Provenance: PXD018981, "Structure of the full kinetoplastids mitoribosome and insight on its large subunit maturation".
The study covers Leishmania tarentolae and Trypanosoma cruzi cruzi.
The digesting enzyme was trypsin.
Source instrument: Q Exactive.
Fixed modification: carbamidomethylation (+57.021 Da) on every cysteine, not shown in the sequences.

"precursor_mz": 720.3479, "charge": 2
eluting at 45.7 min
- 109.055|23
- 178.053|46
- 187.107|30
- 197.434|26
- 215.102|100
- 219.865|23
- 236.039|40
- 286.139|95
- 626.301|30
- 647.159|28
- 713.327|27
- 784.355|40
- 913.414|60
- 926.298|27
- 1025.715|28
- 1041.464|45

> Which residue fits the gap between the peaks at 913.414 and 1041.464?
The gap is 128.050, which matches glutamine (Q), residue mass 128.059.

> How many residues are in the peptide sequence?
13 residues long.

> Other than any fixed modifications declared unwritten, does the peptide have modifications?
No modification to report.

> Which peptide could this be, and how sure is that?
DVALQEASHGEQR (99%)

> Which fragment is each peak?
a2 187.107
b2 215.102
b3 286.139
y5 626.301
y6 713.327
y7 784.355
y8 913.414
y9 1041.464

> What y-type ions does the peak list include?
y5, y6, y7, y8 and y9.